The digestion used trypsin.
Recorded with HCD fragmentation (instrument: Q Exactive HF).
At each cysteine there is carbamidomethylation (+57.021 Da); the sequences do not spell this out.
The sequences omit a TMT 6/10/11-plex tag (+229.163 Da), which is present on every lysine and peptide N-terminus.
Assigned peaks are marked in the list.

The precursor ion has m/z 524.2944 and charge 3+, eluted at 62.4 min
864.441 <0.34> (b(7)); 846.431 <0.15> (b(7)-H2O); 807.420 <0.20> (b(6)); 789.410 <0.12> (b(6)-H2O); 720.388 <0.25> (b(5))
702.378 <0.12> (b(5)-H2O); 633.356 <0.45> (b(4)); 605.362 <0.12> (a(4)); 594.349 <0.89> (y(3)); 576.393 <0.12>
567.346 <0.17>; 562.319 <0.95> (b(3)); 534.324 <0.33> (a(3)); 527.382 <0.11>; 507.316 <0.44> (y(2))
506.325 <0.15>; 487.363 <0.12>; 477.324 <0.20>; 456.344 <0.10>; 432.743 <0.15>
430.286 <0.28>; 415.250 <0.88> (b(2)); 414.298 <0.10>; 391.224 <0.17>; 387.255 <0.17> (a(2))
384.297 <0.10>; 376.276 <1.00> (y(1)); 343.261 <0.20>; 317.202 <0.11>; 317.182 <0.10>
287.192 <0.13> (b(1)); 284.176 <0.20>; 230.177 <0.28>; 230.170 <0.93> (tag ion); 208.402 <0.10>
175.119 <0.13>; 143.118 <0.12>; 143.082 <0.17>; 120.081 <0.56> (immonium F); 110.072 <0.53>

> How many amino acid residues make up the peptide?
The peptide has 11 residues.

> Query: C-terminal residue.
Lysine, K.

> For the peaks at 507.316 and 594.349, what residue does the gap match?
Measured gap 87.033 versus residue mass 87.032: a match to serine (S).

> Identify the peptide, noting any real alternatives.
GQFASSGLSMK
How sure: 99%

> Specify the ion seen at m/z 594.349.
The ion observed at m/z 594.349 is y(3). It represents the last 3 residues (SMK), charge 1+.

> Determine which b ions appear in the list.
b1, b2, b3, b4, b5, b6 and b7.

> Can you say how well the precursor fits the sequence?
Error +1.5 ppm vs. calculated m/z 524.2936.